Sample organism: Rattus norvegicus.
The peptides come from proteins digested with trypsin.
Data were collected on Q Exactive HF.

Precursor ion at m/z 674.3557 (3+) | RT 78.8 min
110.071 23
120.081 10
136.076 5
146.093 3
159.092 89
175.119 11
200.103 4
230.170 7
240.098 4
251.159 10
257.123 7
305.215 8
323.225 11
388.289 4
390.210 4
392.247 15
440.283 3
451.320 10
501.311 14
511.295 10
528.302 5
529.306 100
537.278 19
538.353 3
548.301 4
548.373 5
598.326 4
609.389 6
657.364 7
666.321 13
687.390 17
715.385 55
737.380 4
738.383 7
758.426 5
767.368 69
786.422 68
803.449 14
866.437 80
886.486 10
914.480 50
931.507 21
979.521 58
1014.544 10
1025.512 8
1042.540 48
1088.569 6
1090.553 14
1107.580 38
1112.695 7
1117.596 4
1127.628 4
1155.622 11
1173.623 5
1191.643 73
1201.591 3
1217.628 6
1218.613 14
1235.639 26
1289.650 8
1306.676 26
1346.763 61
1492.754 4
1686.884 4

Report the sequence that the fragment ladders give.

Precursor at m/z 674.3557 and 3+, hence neutral mass 2020.045 Da.

y series read C-terminus first; origin at water plus a proton (19.018):
y1 175.119: +156.101 = R
y3 390.210: +215.091 = possibly N + T, or Q + S (order not shown)
y4 537.278: +147.068 = F
y5 666.321: +129.043 = E
y6 767.368: +101.047 = T
y7 866.437: +99.069 = V
y8 979.521: +113.084 = L/I
y9 1107.580: +128.059 = Q
y10 1235.639: +128.059 = Q
y11 1306.676: +71.037 = A
y12 1492.754: +186.078 = W
What remains between the final y ion and the whole peptide (MH+)? 528.30 = possibly H + S, after taking off the terminal +304.21 (order not shown)

b series, N-terminal residue first, counted from a proton (1.007):
b1 392.247: +391.240 = S with the terminal +304.21
b2 529.306: +137.059 = H
b3 715.385: +186.079 = W
b4 786.422: +71.037 = A
b5 914.480: +128.058 = Q
b6 1042.540: +128.060 = Q
b7 1155.622: +113.082 = L/I

From these steps alone: (+304.21)-SHWAQQLVTEF<215.091>R. I and L are not distinguished.

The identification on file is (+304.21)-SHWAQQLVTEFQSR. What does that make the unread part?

The gap of 215.091 is QS, calculated 215.091.
The peptide's calculated mass is 2020.045 Da.

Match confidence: 99%
Annotated peaks: 110.071 [imm H], 120.081 [imm F], 159.092 [imm W], 175.119 [y1], 200.103 [internal-AQ], 257.123 [internal-QQ], 305.215 [tag ion], 390.210 [y3], 392.247 [b1], 501.311 [a2], 511.295 [b2-H2O], 529.306 [b2], 537.278 [y4], 666.321 [y5], 687.390 [a3], 715.385 [b3], 758.426 [a4], 767.368 [y6], 786.422 [b4], 866.437 [y7], 886.486 [a5], 914.480 [b5], 979.521 [y8], 1014.544 [a6], 1025.512 [b6-NH3], 1042.540 [b6], 1090.553 [y9-NH3], 1107.580 [y9], 1127.628 [a7], 1155.622 [b7], 1217.628 [y10-H2O], 1218.613 [y10-NH3], 1235.639 [y10], 1289.650 [y11-NH3], 1306.676 [y11], 1492.754 [y12]